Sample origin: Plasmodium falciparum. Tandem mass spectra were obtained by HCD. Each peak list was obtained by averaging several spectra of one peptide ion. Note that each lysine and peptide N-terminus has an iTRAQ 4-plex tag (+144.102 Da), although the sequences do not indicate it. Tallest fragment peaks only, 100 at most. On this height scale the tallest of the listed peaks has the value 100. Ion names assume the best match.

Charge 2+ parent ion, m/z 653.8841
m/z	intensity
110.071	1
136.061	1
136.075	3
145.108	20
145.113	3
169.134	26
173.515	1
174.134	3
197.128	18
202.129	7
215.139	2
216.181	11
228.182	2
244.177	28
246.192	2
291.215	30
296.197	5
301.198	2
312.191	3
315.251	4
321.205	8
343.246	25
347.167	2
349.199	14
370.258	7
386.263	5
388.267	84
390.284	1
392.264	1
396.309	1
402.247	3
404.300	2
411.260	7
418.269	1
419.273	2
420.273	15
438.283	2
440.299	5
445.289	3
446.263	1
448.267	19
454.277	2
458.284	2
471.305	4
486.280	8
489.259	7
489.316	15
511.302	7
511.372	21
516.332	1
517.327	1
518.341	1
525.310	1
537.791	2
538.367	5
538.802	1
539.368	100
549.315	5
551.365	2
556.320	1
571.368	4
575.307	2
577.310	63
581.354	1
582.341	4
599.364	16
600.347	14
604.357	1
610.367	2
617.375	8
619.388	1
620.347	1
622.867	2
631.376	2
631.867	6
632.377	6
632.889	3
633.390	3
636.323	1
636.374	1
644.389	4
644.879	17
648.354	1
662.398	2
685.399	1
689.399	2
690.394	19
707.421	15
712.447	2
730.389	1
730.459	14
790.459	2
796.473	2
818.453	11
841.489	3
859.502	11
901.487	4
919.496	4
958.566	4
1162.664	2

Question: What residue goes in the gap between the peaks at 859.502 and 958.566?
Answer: The gap amounts to 99.064; the matching residue is valine (V) at residue mass 99.068.

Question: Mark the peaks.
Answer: 291.215 -> y1 +K, 388.267 -> y2 +P, 489.316 -> y3 +T, 617.375 -> y4 +Q, 730.459 -> y5 +I, 859.502 -> y6 +E, 958.566 -> y7 +V, 202.129 -> b1 +G, 349.199 -> b2 +F, 448.267 -> b3 +V, 577.310 -> b4 +E, 690.394 -> b5 +I, 818.453 -> b6 +Q, 919.496 -> b7 +T, 370.258 -> y2-H2O, 471.305 -> y3-H2O, 599.364 -> y4-H2O, 600.347 -> y4-NH3, 712.447 -> y5-H2O, 841.489 -> y6-H2O, 901.487 -> b7-H2O, 174.134 -> a1, 321.205 -> a2, 420.273 -> a3, 549.315 -> a4, 662.398 -> a5, 790.459 -> a6, 644.879 -> precursor-H2O^2, 145.108 -> tag ion

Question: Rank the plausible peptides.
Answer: GFVEIQTPK
Confidence: 99%
Close rivals: nothing close